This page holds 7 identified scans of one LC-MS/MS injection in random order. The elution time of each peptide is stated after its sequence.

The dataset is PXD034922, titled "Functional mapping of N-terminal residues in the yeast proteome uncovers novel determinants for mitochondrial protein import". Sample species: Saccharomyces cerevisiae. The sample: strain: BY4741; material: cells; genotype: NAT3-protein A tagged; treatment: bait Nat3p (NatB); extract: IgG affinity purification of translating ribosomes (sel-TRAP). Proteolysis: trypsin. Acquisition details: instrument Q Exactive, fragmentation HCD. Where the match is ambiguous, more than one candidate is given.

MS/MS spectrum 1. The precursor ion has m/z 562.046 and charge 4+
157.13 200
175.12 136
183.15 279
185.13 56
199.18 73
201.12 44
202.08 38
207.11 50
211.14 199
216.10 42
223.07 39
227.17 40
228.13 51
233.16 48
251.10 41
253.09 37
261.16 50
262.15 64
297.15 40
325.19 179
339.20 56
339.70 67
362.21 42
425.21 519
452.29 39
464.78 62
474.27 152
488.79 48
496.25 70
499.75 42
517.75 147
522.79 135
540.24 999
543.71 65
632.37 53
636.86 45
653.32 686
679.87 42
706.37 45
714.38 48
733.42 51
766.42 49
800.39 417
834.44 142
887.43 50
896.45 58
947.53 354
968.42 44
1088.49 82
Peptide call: KHTEPLQLPLNSSFLDYSR, secure, 99%
Fragment assignments: {"175.12": "y(1)", "262.15": "y(2)", "425.21": "y(3)", "540.24": "y(4)", "653.32": "y(5)", "800.39": "y(6)", "887.43": "y(7)", "1088.49": "y(9)", "496.25": "b(4)", "297.15": "b(5)^2", "834.44": "b(7)", "947.53": "b(8)", "474.27": "b(8)^2", "522.79": "b(9)^2", "679.87": "b(12)^2", "714.38": "b(13)-18^2", "183.15": "int. PL-28", "202.08": "int. NS", "211.14": "int. PL", "228.13": "int. LN", "251.10": "int. YS", "325.19": "int. PLN", "339.20": "int. PLQ", "452.29": "int. PLQL"}
Elution time: 55.5 minutes

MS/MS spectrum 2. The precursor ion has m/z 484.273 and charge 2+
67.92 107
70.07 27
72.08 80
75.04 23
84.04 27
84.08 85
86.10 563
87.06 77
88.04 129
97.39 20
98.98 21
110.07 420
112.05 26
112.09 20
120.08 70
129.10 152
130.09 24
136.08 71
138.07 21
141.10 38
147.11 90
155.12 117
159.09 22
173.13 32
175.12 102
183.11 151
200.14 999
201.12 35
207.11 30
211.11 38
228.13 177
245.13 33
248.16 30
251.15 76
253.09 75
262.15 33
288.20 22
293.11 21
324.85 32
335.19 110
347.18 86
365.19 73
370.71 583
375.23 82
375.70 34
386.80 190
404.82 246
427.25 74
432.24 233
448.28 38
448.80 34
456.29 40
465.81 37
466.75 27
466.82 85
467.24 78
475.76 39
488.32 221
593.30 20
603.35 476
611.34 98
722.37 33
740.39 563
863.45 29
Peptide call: NLHDLISR, probable, 90%
Fragment assignments: {"175.12": "y(1)", "262.15": "y(2)", "375.23": "y(3)", "488.32": "y(4)", "603.35": "y(5)", "370.71": "y(6)^2", "427.25": "y(7)^2", "228.13": "b(2)", "365.19": "b(3)", "593.30": "b(5)", "245.13": "y(2)-17", "211.11": "b(2)-17", "347.18": "b(3)-18", "87.06": "a(1)", "200.14": "a(2)", "475.76": "p-17^2", "173.13": "int. IS-28", "183.11": "int. IS-18", "201.12": "int. IS", "251.15": "int. LH", "253.09": "int. HD", "86.10": "imm(L/I)", "88.04": "imm(D)", "110.07": "imm(H)", "112.09": "imm(R-17)"}
Elution time: 30.7 minutes

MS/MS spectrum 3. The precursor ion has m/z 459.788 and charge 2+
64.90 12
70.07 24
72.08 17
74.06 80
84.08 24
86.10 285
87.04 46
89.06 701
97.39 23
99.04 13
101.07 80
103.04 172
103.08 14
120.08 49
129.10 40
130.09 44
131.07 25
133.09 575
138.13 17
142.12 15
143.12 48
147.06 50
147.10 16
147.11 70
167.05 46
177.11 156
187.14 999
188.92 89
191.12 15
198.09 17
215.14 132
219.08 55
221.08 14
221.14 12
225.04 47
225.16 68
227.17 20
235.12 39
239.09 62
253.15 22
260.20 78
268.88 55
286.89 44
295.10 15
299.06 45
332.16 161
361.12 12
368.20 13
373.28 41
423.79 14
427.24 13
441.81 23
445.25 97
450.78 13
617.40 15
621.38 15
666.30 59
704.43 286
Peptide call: TLSMLLLK, probable, 95%
Fragment assignments: {"147.11": "y(1)", "260.20": "y(2)", "373.28": "y(3)", "617.40": "y(5)", "704.43": "y(6)", "215.14": "b(2)", "129.10": "y(1)-18", "130.09": "y(1)-17", "74.06": "a(1)", "187.14": "a(2)", "450.78": "p-18^2", "332.16": "int. LSM", "445.25": "int. LSML", "84.08": "imm(K-17)", "86.10": "imm(L/I)"}
Elution time: 55.7 minutes

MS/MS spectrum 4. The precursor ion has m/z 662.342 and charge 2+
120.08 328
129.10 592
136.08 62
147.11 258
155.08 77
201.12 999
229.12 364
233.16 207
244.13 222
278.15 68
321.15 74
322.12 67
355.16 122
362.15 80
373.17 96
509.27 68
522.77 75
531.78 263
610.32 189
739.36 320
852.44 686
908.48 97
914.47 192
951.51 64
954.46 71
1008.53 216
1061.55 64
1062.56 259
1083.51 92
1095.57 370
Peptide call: DLSGVLETNTFK, secure, 99%
Fragment assignments: {"147.11": "y(1)", "509.27": "y(4)", "610.32": "y(5)", "739.36": "y(6)", "852.44": "y(7)", "951.51": "y(8)", "1008.53": "y(9)", "1095.57": "y(10)", "229.12": "b(2)", "373.17": "b(4)", "129.10": "y(1)-18", "355.16": "b(4)-18", "201.12": "a(2)", "244.13": "int. SGV", "120.08": "imm(F)"}
Elution time: 58.7 minutes

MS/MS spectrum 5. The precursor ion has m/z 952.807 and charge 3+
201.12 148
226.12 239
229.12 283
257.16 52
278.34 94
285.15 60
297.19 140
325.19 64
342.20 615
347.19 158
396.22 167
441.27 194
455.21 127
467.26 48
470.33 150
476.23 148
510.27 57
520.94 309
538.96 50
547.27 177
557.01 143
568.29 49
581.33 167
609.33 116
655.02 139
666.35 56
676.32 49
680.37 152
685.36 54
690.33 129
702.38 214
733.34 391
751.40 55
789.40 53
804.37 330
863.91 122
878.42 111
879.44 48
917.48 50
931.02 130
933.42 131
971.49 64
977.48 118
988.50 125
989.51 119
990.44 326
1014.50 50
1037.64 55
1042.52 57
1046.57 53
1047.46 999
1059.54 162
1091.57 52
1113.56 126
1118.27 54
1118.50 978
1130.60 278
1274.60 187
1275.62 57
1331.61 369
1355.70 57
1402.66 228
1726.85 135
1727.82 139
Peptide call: DLLVNFSAGAAAPAGVAGGVAGGEAGEAEAEK, secure, 99%
Fragment assignments: {"347.19": "y(3)", "476.23": "y(4)", "547.27": "y(5)", "676.32": "y(6)", "733.34": "y(7)", "804.37": "y(8)", "933.42": "y(9)", "990.44": "y(10)", "1047.46": "y(11)", "1118.50": "y(12)", "1274.60": "y(14)", "1331.61": "y(15)", "1402.66": "y(16)", "1726.85": "y(20)", "863.91": "y(20)^2", "229.12": "b(2)", "342.20": "b(3)", "441.27": "b(4)", "702.38": "b(6)", "789.40": "b(7)", "917.48": "b(9)", "988.50": "b(10)", "1059.54": "b(11)", "1130.60": "b(12)", "1355.70": "b(15)", "685.36": "b(6)-17", "971.49": "b(10)-17", "1042.52": "b(11)-17", "1113.56": "b(12)-17", "201.12": "a(2)", "226.12": "int. PAG", "285.15": "int. GVAG", "325.19": "int. PAGV", "396.22": "int. PAGVA"}
Elution time: 67.7 minutes

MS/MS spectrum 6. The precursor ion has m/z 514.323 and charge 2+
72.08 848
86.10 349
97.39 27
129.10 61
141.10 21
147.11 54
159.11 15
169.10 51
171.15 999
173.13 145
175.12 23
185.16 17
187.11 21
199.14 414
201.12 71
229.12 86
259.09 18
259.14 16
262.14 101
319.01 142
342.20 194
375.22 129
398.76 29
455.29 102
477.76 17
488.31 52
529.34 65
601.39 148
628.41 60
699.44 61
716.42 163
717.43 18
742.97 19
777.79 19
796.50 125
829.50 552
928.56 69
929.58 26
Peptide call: VVIDLLLDK, secure, 99%
Fragment assignments: {"147.11": "y(1)", "262.14": "y(2)", "375.22": "y(3)", "488.31": "y(4)", "601.39": "y(5)", "716.42": "y(6)", "829.50": "y(7)", "928.56": "y(8)", "199.14": "b(2)", "129.10": "y(1)-18", "171.15": "a(2)", "201.12": "int. ID-28", "229.12": "int. ID", "342.20": "int. IDL", "455.29": "int. IDLL", "72.08": "imm(V)", "86.10": "imm(L/I)"}
Elution time: 62.1 minutes

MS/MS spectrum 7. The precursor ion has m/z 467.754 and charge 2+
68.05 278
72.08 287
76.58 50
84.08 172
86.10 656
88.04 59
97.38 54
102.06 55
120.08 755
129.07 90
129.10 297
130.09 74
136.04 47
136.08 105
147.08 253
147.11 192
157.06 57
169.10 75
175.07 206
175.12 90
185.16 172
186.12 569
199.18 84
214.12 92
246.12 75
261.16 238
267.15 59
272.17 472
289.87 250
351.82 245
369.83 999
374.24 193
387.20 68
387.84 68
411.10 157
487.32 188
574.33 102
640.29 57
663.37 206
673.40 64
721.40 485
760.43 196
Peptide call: SSSWLINK, secure, 99%
Fragment assignments: {"147.11": "y(1)", "261.16": "y(2)", "374.24": "y(3)", "487.32": "y(4)", "673.40": "y(5)", "760.43": "y(6)", "175.07": "b(2)", "129.10": "y(1)-18", "130.09": "y(1)-17", "157.06": "b(2)-18", "147.08": "a(2)", "387.20": "int. SWL", "84.08": "imm(K-17)", "86.10": "imm(L/I)"}
Elution time: 35.9 minutes